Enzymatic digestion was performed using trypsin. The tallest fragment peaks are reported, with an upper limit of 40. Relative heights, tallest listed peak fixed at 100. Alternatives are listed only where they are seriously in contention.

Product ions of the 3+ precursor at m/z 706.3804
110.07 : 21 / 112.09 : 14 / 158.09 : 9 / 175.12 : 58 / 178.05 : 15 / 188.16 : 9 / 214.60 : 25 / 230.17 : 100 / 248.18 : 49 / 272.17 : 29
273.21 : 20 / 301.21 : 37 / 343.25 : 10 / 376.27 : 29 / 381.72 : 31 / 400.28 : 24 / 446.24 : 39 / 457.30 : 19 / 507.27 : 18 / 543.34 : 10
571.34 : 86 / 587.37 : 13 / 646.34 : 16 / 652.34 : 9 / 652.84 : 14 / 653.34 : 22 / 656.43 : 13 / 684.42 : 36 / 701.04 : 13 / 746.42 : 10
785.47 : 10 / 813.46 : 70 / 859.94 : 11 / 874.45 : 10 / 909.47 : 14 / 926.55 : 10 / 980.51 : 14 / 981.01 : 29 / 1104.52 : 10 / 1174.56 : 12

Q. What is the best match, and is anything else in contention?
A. [TMT6plex]-AVGNLELANDEVRFNAR [secure]

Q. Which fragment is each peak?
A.
| m/z | ion |
|---|---|
| 112.09 | Imm-R-NH3 |
| 158.09 | y1-NH3 |
| 175.12 | y1 |
| 230.17 | whole tag |
| 273.21 | a1 |
| 301.21 | b1 |
| 381.72 | y6^2 |
| 400.28 | b2 |
| 446.24 | y7^2 |
| 457.30 | b3 |
| 507.27 | y4 |
| 543.34 | a4 |
| 571.34 | b4 |
| 646.34 | y5-NH3 |
| 652.84 | y11^2 |
| 653.34 | y11^2 13C |
| 656.43 | a5 |
| 684.42 | b5 |
| 785.47 | a6 |
| 813.46 | b6 |
| 874.45 | y7-NH3 |
| 926.55 | b7 |
| 1174.56 | y10-NH3 |

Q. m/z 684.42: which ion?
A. The identity of the m/z 684.42 peak is b5: the first 5 residues (AVGNL), charge 1+.

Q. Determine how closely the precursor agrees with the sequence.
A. Calc. m/z 706.3815, error -1.6 ppm.

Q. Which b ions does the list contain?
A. b1, b2, b3, b4, b5, b6 and b7.